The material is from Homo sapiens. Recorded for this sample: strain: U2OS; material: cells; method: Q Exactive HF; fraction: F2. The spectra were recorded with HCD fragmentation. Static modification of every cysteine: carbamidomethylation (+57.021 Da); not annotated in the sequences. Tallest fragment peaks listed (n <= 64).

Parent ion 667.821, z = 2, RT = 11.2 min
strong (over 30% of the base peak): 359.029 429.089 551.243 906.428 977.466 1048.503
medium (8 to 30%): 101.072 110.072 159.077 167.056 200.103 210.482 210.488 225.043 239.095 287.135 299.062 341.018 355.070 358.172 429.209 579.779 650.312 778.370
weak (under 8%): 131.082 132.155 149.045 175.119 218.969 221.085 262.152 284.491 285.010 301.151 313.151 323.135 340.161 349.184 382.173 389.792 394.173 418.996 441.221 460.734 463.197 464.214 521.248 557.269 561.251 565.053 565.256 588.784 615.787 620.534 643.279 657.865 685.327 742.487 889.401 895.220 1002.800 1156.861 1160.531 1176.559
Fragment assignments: y(1) +R = 175.119, y(2) +S = 262.152, y(3) +S = 349.184, y(4) +D = 464.214, y(5) +S = 551.243, y(6) +V = 650.312, y(7) +Q = 778.370, y(8) +Q = 906.428, y(9) +A = 977.466, y(10) +A = 1048.503, y(11) +Q = 1176.559, y(11)++ = 588.784, b(2) +SA = 159.077, b(3) +Q = 287.135, b(4) +A = 358.172, b(5) +A = 429.209, b(6) +Q = 557.269, b(7) +Q = 685.327, y(8)-NH3 = 889.401, y(11)-H2O++ = 579.779, y(12)-NH3++ = 615.787, b(4)-H2O = 340.161, a(2) = 131.082, internal AQ = 200.103, immonium Q = 101.072
Rank 1: SAQAAQQVSDSSR
Certainty: near certain, 99%
Modified residues: none
Calculated mass: 1333.6222 Da
Bonds covered: 11 of 12
Residues the ladder does not order: S1-A2